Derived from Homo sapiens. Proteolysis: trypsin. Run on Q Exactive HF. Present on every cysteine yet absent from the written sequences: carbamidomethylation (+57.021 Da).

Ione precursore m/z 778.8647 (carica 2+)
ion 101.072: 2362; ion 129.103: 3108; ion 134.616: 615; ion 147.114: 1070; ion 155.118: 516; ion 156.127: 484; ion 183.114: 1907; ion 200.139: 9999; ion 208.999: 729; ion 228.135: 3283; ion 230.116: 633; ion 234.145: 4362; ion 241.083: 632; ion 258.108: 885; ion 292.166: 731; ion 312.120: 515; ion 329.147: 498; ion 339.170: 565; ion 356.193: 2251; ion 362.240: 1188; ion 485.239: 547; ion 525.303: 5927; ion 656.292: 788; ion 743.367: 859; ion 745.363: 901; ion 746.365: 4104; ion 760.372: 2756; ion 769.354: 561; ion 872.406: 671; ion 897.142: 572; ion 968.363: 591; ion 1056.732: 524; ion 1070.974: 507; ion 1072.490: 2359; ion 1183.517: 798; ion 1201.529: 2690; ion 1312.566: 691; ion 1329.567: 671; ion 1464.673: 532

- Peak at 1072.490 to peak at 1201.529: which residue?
  Observed difference: 129.039. Matching residue: glutamate (E). Residue mass: 129.043.

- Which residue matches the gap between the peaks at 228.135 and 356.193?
  The gap is 128.058, which matches glutamine (Q), residue mass 128.059.

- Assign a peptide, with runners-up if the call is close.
  NLQEAEEW(diox)YKSK
Reliability: 0.90

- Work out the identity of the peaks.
  101.07 -> imm(Q); 129.10 -> y1-H2O; 147.11 -> y1; 200.14 -> a2; 228.14 -> b2; 230.12 -> int. QE-CO; 234.15 -> y2; 258.11 -> int. QE; 292.17 -> int. YK; 329.15 -> int. QEA; 339.17 -> b3-NH3; 356.19 -> b3; 362.24 -> y3; 485.24 -> b4; 525.30 -> y4; 656.29 -> y10-H2O^2; 743.37 -> y5; 872.41 -> y6; 1072.49 -> y8; 1183.52 -> y9-H2O; 1201.53 -> y9; 1312.57 -> y10-NH3